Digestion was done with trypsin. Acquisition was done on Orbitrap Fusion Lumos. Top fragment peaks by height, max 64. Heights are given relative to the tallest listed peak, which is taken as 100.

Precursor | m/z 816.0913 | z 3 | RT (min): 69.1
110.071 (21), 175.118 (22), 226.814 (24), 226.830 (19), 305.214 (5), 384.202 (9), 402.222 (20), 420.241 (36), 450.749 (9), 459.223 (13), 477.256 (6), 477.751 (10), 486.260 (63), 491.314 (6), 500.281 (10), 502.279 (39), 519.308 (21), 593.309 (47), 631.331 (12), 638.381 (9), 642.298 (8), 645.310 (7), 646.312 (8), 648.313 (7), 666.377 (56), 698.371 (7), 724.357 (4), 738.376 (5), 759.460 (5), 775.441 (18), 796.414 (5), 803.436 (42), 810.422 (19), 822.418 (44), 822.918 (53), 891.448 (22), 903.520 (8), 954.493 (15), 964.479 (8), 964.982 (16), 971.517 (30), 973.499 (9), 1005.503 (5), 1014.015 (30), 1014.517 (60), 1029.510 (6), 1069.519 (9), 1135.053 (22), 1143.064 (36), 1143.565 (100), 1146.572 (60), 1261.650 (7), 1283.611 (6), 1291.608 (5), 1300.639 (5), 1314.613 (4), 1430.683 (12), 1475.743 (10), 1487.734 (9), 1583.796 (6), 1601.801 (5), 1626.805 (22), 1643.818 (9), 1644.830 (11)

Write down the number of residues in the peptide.
The peptide is 18 residues long.

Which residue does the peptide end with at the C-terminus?
R, that is, arginine.

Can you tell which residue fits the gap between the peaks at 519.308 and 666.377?
gap=147.069; residue=phenylalanine (F); residue mass=147.068

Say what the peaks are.
175.118: y1 +R, 502.279: y4 +PVM, 971.517: y8, 486.260: y8^2, 593.309: y10^2 +VD, 1300.639: y11 +D, 724.357: y12^2 +F, 1643.818: y14 +PV, 822.418: y14^2, 964.479: y16^2 +FH, 1014.015: y17^2 +V, 420.241: b1 +[TMTpro]-D, 519.308: b2 +V, 666.377: b3 +F, 803.436: b4 +H, 402.222: b4^2, 450.749: b5^2 +P, 500.281: b6^2 +V, 1261.650: b8 +FD, 631.331: b8^2, 1475.743: b10 +VD, 738.376: b10^2, 698.371: y6-17, 954.493: y8-17, 477.751: y8-17^2, 1069.519: y9-17, 1283.611: y11-17, 1430.683: y12-17, 1626.805: y14-17, 1005.503: y17-17^2, 491.314: a2, 638.381: a3, 775.441: a4, 810.422: parent-17^3, 384.202: internal-VFH, 459.223: internal-PVFD, 110.071: H immonium, 305.214: cleaved tag, 822.918: y14^2 iso1, 964.982: y16^2 iso1, 1014.517: y17^2 iso1, 1644.830: y14 iso1

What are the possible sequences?
[TMTpro]-DVFHPVFDVDQQGRPVMR (confidence 99%)